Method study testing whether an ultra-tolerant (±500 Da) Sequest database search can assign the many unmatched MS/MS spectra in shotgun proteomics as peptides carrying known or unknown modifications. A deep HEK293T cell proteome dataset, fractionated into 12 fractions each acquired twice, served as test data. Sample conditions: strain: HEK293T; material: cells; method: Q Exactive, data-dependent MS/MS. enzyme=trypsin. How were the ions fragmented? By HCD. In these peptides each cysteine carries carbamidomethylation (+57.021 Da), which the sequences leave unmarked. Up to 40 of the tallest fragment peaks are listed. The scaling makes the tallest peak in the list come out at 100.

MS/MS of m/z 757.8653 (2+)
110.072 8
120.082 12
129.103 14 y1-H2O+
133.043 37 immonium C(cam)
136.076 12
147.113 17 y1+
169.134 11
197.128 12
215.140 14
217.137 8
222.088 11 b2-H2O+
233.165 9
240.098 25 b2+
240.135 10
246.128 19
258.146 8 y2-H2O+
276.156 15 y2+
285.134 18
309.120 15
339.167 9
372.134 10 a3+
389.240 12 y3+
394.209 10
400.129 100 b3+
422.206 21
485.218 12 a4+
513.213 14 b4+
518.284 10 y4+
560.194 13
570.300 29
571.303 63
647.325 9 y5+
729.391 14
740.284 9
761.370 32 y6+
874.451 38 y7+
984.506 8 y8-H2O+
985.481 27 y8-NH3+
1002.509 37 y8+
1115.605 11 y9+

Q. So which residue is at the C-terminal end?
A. K, that is, lysine.

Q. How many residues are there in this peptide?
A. 12 residues in total.

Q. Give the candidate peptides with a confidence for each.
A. [Gln->pyro-Glu]-QQCIQLNEEIEK - 0.99

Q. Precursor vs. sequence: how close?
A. The m/z calculates to 757.8614, so the error is +5.1 ppm.

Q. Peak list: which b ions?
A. b2, b3 and b4.

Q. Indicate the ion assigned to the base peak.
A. The ion observed at m/z 400.129 is b3+. It represents the first 3 residues (QQC), charge 1+.

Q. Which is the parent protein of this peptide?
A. A-kinase anchor protein 9 (AKAP9, Q99996), residues 834 to 845.